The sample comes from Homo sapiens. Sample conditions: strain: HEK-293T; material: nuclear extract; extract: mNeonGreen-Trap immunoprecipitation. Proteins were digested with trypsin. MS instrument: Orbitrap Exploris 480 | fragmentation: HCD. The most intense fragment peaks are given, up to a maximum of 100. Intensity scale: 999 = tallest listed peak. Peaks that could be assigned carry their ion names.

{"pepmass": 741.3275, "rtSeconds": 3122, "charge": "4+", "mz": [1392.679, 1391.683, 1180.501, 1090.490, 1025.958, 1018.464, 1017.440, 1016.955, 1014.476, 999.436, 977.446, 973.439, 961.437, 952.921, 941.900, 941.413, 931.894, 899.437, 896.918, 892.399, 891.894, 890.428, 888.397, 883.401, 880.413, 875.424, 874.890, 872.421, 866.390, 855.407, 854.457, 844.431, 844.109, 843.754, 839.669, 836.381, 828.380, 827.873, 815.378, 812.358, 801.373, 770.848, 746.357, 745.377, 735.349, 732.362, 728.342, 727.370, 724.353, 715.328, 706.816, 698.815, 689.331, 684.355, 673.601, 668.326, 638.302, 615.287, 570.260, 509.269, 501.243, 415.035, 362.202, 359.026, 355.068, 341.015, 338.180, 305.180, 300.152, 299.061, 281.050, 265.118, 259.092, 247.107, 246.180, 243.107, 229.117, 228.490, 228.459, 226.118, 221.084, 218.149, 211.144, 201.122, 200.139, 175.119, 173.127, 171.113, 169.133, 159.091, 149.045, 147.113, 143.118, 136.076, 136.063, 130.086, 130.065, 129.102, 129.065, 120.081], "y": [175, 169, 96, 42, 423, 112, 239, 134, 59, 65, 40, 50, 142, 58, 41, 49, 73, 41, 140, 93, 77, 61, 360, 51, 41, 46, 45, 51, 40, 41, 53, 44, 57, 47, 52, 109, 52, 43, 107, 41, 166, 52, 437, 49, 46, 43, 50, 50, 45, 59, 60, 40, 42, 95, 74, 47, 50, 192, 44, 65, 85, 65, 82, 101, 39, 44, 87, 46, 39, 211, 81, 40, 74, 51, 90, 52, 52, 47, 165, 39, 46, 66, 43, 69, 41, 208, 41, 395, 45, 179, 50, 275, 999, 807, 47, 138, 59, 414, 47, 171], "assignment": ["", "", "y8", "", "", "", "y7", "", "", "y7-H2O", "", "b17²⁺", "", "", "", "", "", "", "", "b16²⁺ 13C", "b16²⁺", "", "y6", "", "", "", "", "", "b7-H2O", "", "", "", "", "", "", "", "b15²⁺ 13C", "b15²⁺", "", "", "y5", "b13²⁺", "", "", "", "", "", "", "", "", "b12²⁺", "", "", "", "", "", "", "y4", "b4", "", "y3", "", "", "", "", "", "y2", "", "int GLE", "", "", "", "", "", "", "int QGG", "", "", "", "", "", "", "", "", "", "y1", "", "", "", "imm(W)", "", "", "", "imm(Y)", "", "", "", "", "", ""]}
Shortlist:
1) YDKYGEKGLEDNQGGQYESWNYYR - confident, 99%
Precursor error: -1.1 ppm; Intensity explained: 28%; Cleavages seen: 12 of 23; Protein: DnaJ homolog subfamily C member 10 (DNAJC10, Q8IXB1); Protein positions: 96-119; Protein's organism: Homo sapiens; Measured neutral mass: 2961.281 Da